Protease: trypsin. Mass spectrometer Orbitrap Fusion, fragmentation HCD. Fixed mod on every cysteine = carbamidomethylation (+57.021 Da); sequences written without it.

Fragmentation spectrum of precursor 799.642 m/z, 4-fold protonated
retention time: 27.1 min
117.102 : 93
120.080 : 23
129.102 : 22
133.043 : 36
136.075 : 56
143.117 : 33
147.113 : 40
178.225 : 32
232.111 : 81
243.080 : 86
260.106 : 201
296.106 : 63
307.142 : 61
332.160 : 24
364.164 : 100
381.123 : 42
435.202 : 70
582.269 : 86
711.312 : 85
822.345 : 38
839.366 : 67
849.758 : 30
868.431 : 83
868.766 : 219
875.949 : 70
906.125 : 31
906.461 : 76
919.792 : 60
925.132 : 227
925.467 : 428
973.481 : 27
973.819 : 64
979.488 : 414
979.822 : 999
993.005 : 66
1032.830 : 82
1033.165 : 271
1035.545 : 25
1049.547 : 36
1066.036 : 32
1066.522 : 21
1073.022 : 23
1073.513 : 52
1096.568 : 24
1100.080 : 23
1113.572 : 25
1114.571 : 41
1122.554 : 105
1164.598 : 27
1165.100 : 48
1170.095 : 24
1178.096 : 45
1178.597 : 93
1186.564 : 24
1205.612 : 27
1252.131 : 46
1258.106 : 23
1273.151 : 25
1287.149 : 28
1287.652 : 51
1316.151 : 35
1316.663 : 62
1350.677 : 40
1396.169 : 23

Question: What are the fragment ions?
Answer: y1 147.113, y2 307.142, y3 364.164, y4 435.202, y5 582.269, y6 711.312, y7 839.366, y16²⁺ 875.949, y23³⁺ 868.431, y24³⁺ 906.125, y25³⁺ 925.132, y26³⁺ 979.488, y27³⁺ 1032.830, b2 260.106, b20²⁺ 1122.554, y1-H2O 129.102, y7-NH3 822.345, b21-H2O²⁺ 1170.095, a2 232.111, int CYG 381.123, imm F 120.080, imm C(cam) 133.043, imm Y 136.075, y23³⁺ 13C 868.766, y24³⁺ 13C 906.461, y25³⁺ 13C 925.467, y26³⁺ 13C 979.822, y27³⁺ 13C 1033.165

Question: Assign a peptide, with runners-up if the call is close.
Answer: VCYGLGMEHLREVRAVTSANIQEFAGCK
P(correct): 99%

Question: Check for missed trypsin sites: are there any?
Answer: 2; cleavage was missed after R11 and R14.

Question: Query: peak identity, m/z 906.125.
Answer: m/z 906.125 is due to y24³⁺, that is, the last 24 residues (LGMEHLREVRAVTSANIQEFAGCK), charge 3+.

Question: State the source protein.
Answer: Receptor tyrosine-protein kinase erbB-2 (ERBB2, P04626), residues 341 to 368.

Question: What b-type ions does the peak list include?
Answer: b2 and b20.